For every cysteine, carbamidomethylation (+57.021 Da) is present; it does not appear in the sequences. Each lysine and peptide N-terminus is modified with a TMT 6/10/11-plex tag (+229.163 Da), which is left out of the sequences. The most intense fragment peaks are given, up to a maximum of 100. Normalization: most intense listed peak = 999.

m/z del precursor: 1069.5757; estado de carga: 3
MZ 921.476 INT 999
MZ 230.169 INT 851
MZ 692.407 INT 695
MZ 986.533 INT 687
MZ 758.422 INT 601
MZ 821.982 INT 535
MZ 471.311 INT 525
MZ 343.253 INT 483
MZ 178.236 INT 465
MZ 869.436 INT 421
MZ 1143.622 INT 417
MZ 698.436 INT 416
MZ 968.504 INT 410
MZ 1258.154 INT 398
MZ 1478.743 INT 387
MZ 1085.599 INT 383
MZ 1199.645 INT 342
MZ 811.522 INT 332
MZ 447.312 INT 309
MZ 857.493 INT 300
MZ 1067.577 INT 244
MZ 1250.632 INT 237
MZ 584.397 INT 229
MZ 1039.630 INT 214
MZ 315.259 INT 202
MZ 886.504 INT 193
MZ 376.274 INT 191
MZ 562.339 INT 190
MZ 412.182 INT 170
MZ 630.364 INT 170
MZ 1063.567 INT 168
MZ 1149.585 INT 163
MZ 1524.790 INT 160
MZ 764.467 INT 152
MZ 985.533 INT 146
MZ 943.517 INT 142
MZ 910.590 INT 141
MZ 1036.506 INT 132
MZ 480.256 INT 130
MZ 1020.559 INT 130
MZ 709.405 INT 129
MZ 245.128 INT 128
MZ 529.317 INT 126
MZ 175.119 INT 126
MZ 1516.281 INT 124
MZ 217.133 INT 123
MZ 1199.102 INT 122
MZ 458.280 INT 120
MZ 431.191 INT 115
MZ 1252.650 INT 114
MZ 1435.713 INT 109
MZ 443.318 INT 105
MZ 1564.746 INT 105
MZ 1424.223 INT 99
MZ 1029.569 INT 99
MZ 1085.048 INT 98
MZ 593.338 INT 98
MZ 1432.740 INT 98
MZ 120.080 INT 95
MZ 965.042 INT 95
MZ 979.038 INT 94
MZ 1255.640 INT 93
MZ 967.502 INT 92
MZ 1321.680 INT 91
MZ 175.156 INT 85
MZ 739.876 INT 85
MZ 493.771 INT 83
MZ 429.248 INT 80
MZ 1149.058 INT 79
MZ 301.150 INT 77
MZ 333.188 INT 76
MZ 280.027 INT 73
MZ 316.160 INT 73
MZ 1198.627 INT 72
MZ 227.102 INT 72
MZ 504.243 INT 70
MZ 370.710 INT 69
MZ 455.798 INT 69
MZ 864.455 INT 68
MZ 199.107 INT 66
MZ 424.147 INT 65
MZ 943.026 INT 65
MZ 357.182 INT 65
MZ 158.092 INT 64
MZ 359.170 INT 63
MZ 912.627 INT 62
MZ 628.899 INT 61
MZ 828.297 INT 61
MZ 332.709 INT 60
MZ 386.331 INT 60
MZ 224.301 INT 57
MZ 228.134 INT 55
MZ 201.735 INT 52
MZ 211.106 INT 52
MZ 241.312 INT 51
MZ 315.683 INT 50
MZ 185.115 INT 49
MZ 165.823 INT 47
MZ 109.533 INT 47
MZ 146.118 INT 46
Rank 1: LQLNLVEMKDENATLDGGDVLFTGR (99%)
Modifications: only the fixed ones; Monoisotopic mass: 3205.7059 Da; Matched intensity: 51%; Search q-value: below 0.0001
Peaks accounted for: 120.080 imm. F, 158.092 y1-NH3, 175.119 y1, 228.134 LN internal, 230.169 intact tag, 315.259 a1, 316.160 y3-NH3, 333.188 y3, 343.253 b1, 443.318 a2, 471.311 b2, 480.256 y4, 584.397 b3, 593.338 y5, 692.407 y6, 698.436 b4, 764.467 b9 2+, 811.522 b5, 821.982 b10 2+, 864.455 y8, 886.504 b11 2+, 910.590 b6, 921.476 y9, 943.517 b12 2+, 979.038 b13 2+, 1020.559 b14-H2O 2+, 1029.569 b14 2+, 1036.506 y10, 1039.630 b7, 1063.567 precursor-H2O 3+, 1143.622 b16 2+, 1149.058 y19 2+, 1149.585 y11, 1250.632 y12, 1258.154 b19 2+, 1321.680 y13, 1424.223 y24-NH3 2+, 1432.740 y24 2+, 1435.713 y14, 1564.746 y15
Looks chimeric with: IDATQVEVNPFGETPEGQVVCFDAK (3+, m/z 1070.21): 376.274 y1, 447.312 y2, 458.280 b2, 529.317 b3, 562.339 y3, 630.364 b4, 709.405 y4, 758.422 b5, 857.493 b6, 869.436 y5, 968.504 y6, 986.533 b7, 1067.577 y7, 1085.599 b8, 1199.645 b9, 1252.650 y9, 1478.743 y11

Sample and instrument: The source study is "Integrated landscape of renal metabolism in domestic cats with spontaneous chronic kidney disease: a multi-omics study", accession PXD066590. The sample is from Felis catus. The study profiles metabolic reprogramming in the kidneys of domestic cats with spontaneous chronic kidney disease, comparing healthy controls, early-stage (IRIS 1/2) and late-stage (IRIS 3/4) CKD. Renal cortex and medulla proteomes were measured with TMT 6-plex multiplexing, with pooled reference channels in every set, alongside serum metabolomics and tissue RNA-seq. Recorded for this sample: material: kidney cortex. Protease for the digest: trypsin. Instrument = Orbitrap Fusion Lumos.